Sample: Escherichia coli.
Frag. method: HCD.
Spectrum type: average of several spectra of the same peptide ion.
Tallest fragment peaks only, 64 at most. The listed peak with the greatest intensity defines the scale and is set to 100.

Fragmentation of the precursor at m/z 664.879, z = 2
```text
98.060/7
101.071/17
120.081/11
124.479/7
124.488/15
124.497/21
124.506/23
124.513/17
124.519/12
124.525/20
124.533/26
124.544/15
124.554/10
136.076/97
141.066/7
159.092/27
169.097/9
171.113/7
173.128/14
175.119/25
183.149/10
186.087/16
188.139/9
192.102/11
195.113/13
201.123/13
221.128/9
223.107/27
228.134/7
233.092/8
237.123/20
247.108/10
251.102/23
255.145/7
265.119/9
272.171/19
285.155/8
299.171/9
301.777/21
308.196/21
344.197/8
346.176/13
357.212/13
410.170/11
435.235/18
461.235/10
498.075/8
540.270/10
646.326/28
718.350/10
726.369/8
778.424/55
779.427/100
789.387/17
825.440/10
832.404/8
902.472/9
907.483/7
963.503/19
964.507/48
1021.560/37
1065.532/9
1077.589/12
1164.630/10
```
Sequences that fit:
1. PPLPVVSVPHMR, probability 90%
PTMs: none
Calculated mass: 1327.7435 Da
Share of listed intensity explained: 12%
Bonds covered: 6 of 11
From protein: Anthranilate synthase component 1 (trpE, P00895)
Protein positions: 224-235
Order not shown by the fragments: P4-V5, S7-V8, P9-M11
What each peak is: y1 = 175.119, y4 = 540.270, y6 = 726.369, y7 = 825.440, y9 = 1021.560, b2 = 195.113, b3 = 308.196, y8-NH3 = 907.483